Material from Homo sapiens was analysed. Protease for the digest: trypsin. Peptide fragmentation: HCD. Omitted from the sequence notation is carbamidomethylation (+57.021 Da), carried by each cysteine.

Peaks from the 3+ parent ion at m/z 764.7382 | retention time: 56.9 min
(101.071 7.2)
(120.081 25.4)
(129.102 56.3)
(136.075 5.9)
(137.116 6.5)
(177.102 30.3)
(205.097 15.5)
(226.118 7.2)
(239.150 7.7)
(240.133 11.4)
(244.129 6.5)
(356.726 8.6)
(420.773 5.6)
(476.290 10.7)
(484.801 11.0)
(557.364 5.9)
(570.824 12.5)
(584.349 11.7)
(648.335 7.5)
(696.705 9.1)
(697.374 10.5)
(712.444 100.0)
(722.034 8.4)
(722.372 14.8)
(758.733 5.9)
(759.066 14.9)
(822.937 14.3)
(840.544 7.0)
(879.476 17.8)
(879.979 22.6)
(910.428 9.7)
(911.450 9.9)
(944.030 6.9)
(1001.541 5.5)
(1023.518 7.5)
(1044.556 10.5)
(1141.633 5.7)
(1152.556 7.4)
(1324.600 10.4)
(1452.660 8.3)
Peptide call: GFSDKLDFLEGDQKPLAQRK
Reliability: fairly high
Bond coverage: 9 of 19
From protein: Probable rRNA-processing protein EBP2 (EBNA1BP2, Q99848)
Location: 205-224
Observed mass: 2291.193 Da
Residues whose order the peaks leave open: G1-F2, S3-K5, D7-F8, G11-D12, P15-K20
Labelled peaks: [(712.444, "y6+"), (356.726, "y6++"), (840.544, "y7+"), (420.773, "y7++"), (484.801, "y8++"), (570.824, "y10++"), (822.937, "y14++"), (879.476, "y15++"), (1044.556, "y18++"), (696.705, "y18+++"), (205.097, "b2+"), (648.335, "b6+"), (910.428, "b8+"), (1023.518, "b9+"), (1152.556, "b10+"), (1324.600, "b12+"), (1452.660, "b13+"), (129.102, "y1-H2O+"), (476.290, "y8-NH3++"), (177.102, "a2+"), (758.733, "precursor-H2O+++"), (759.066, "precursor-NH3+++"), (244.129, "int(DK)"), (101.071, "imm. Q"), (120.081, "imm. F"), (879.979, "y15++ isotope")]